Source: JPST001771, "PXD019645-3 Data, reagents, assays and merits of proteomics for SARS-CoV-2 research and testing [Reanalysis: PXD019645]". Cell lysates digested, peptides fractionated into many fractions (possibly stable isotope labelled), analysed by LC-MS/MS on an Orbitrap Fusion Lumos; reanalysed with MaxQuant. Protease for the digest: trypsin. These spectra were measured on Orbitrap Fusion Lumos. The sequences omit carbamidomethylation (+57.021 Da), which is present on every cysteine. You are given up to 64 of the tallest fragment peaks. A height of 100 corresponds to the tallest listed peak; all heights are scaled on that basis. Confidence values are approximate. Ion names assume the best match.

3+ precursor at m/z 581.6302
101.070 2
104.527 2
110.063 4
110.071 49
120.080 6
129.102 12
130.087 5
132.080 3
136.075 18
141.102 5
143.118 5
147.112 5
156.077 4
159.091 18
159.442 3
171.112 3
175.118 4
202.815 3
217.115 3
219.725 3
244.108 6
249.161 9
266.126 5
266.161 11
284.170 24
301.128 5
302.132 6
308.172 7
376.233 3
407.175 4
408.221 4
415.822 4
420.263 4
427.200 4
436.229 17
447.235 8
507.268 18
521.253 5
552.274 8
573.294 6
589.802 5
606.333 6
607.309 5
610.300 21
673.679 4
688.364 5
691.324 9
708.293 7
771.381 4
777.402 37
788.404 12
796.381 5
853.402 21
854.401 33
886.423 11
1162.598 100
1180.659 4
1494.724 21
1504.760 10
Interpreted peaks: 147.112 y1, 284.170 y2, 447.235 y3, 610.300 y4, 796.381 y5, 853.402 y6, 427.200 y6²⁺, 171.112 b2, 308.172 b3, 436.229 b4, 507.268 b5, 606.333 b6, 777.402 b8, 129.102 y1-H2O, 130.087 y1-NH3, 266.161 y2-H2O, 143.118 a2, 244.108 GW internal, 266.126 HQ internal, 301.128 YH internal, 407.175 GWY internal, 101.070 immonium Q, 110.071 immonium H, 136.075 immonium Y, 159.091 immonium W
First choice: GLHQAVNGLGWYYHK
Confidence in the match: 0.99
Chemical formula: C82H115N23O20
Explained intensity: 50%
Precursor neutral mass: 1741.869 Da
Order not shown by the fragments: G1-L2, N7-G8